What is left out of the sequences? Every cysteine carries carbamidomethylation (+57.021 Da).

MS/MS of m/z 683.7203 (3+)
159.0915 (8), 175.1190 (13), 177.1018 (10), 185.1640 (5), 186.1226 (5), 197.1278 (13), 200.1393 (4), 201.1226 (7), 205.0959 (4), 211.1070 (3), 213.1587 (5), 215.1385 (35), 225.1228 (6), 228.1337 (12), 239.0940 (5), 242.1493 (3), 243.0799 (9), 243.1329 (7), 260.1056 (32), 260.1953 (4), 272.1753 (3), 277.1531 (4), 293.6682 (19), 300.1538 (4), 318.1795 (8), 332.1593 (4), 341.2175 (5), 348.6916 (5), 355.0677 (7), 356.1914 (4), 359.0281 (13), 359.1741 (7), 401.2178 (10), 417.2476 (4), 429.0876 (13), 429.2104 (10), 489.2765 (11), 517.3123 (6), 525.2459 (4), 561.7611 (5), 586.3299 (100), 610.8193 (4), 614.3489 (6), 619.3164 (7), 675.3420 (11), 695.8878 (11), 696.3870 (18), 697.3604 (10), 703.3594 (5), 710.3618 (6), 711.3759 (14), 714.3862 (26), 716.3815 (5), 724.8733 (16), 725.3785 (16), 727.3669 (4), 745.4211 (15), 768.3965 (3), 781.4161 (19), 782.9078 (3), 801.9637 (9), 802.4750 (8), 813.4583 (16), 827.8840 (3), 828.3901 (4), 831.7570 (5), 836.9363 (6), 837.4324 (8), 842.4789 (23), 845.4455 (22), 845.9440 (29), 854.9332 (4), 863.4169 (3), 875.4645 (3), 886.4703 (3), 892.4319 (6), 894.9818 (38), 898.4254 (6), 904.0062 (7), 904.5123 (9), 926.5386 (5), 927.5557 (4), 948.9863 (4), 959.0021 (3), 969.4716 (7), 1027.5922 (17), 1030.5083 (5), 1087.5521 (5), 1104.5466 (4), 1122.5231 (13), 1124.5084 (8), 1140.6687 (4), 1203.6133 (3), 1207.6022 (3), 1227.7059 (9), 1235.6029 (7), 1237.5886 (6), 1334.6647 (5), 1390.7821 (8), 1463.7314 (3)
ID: EIGFIVYSIGKPLDAWLK (very high)
Modified residues: none; Chemical formula: C100H153N21O25; Calculated mass: 2048.1346 Da; Bonds covered: 11 of 17; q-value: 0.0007; Observed mass: 2048.139 Da; Order taken from the database: E1-I2, I5-V6, G10-K11, L13-D14, A15-W16, L17-K18
Matched peaks:
* 159.0915 = imm. W
* 215.1385 = a2
* 225.1228 = b2-H2O
* 243.1329 = b2
* 260.1953 = y2
* 300.1538 = b3
* 429.2104 = b4-H2O
* 517.3123 = y4
* 614.3489 = y11^2+
* 695.8878 = y12^2+
* 696.3870 = y12^2+ isotope
* 745.4211 = y6
* 801.9637 = y14^2+
* 842.4789 = y7
* 886.4703 = b16-H2O^2+
* 904.0062 = y16^2+
* 904.5123 = y16^2+ isotope
* 1027.5922 = y9
* 1140.6687 = y10
* 1227.7059 = y11
* 1390.7821 = y12

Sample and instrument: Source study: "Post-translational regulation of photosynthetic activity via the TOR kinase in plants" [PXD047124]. In terms of species, the sample is from Nicotiana benthamiana. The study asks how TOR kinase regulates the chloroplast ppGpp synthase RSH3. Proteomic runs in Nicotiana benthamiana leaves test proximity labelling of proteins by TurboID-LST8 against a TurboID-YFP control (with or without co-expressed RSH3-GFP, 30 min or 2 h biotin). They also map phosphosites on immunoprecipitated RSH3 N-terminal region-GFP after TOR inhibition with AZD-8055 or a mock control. Enzyme: trypsin. Acquisition details: instrument Q Exactive, fragmentation HCD.